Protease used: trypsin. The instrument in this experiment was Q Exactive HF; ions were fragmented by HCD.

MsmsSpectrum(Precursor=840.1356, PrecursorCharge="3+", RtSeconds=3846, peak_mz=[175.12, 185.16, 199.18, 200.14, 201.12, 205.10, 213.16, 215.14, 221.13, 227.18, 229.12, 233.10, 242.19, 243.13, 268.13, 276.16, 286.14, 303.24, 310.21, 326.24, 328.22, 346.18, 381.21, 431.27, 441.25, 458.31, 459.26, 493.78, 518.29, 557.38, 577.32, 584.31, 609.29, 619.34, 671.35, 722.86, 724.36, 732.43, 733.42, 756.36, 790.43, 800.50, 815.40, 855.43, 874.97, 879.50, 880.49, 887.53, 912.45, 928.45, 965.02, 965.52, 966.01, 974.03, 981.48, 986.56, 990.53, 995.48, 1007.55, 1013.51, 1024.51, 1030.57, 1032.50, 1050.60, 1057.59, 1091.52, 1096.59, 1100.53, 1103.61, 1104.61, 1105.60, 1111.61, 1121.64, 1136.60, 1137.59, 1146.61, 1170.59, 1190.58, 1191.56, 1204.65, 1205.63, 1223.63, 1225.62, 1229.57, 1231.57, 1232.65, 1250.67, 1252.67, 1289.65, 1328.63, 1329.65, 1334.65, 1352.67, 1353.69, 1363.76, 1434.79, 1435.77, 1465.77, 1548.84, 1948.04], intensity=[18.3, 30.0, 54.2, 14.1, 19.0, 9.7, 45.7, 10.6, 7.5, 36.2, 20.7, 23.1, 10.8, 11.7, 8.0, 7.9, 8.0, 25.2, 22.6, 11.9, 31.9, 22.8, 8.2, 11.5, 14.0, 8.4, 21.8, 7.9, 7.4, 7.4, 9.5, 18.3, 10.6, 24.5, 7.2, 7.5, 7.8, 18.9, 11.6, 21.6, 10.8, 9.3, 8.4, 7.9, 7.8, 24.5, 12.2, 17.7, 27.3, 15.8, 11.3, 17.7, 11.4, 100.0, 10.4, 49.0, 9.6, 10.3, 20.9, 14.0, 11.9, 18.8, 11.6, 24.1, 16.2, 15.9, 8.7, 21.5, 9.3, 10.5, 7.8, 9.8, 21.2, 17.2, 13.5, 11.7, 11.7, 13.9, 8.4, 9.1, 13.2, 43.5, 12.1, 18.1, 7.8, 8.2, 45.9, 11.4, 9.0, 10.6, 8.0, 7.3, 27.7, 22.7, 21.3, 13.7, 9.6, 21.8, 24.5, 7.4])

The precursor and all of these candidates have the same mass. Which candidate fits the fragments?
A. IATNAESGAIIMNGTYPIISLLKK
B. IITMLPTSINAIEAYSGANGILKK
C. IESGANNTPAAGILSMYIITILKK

B, peptide IITMLPTSINAIEAYSGANGILKK. Matched fragment ions of the b and y series: 1 for A, 15 for B and 1 for C.

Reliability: confident, 99%
Peak assignments:
199.18,a2
227.18,b2
268.13,int. PTS-H2O
286.14,int. PTS
310.21,b3-H2O
328.22,b3
346.18,int. ITM
431.27,a4
441.25,b4-H2O
459.26,b4
584.31,int. PTSINA
800.50,y8
874.97,y17^2
887.53,y9
965.02,y19-H2O^2
965.52,y19-NH3^2
974.03,y19^2
1030.57,y20^2
1050.60,y10
1103.61,y11-H2O
1104.61,y11-NH3
1121.64,y11
1146.61,y22^2
1232.65,y12-H2O
1250.67,y12
1363.76,y13
1434.79,y14
1548.84,y15
Further peaks fit a co-eluting peptide: VLLESEQFLTELTR/2 at m/z 839.46, with y1 175.12, b2 213.16, y2 276.16, b3 326.24, y4 518.29, y5 619.34, y6 732.43, y7 879.50, y8 1007.55, y9 1136.60, y10 1223.63, y11 1352.67